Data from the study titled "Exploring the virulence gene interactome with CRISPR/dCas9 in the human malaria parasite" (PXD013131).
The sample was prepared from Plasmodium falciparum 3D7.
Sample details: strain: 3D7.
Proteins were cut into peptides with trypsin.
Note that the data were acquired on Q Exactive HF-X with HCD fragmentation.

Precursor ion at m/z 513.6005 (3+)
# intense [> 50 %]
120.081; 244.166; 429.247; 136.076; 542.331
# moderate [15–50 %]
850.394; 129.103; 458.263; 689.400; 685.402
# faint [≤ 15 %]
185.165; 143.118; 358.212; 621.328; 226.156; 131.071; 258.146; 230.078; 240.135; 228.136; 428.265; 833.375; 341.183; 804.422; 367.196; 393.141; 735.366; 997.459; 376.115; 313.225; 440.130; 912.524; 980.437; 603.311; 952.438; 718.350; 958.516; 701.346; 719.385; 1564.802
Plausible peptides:
1. KESLYNDFIANPK, probability 99%
Mods: none; Elemental formula: C70H107N17O22; Calculated monoisotopic mass: 1537.7777 Da; Precursor error: +1.3 ppm; Share of listed intensity explained: 85%; Taxon: Plasmodium falciparum; Measured neutral mass: 1537.780 Da; Residues the ladder does not order: K1-E2, S3-L4, P12-K13
Annotated peaks:
244.166 → y2 +PK
358.212 → y3 +N
429.247 → y4 +A
542.331 → y5 +I
689.400 → y6 +F
804.422 → y7 +D
258.146 → b2 +KE
458.263 → b4 +SL
621.328 → b5 +Y
735.366 → b6 +N
850.394 → b7 +D
997.459 → b8 +F
129.103 → y1-18
226.156 → y2-18
341.183 → y3-17
240.135 → b2-18
603.311 → b5-18
718.350 → b6-17
833.375 → b7-17
980.437 → b8-17
230.078 → int. ND
393.141 → int. YND
120.081 → immonium F
136.076 → immonium Y